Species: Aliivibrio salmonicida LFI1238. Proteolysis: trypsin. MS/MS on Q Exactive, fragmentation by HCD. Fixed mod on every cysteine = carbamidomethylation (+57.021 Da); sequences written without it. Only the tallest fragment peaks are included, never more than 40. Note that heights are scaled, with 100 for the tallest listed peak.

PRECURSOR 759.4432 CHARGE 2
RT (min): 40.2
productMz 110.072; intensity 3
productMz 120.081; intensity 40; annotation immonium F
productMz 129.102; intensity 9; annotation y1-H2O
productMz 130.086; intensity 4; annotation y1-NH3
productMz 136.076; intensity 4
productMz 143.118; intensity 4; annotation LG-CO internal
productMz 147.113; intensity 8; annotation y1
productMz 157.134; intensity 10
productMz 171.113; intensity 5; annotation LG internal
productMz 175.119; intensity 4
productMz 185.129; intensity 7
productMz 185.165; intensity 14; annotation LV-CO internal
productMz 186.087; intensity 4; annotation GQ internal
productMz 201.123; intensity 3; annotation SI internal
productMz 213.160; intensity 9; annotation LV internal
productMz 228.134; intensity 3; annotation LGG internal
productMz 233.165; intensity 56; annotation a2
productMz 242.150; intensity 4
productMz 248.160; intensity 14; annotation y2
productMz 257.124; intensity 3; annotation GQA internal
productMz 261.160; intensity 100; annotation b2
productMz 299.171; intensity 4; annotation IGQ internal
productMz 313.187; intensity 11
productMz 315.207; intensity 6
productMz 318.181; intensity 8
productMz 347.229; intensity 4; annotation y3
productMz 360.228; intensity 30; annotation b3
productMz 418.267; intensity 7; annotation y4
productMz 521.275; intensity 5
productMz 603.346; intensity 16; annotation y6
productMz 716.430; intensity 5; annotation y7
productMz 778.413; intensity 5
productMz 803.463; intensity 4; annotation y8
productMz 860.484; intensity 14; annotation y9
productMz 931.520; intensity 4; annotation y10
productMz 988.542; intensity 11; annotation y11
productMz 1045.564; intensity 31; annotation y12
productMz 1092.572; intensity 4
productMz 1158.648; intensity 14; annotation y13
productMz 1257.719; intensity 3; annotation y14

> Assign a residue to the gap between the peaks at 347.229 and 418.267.
The two peaks differ by 71.038; this matches alanine (A), residue mass 71.037.

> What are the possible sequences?
FLVLGGAGSIGQAVTK
Conf.: good, 90%
Likely co-fragmented peptide: AIQINSLSGICLTK, 2+, precursor 759.42. Ions: b2 185.129, b3 313.187, y4 521.275, y7 778.413, y10 1092.572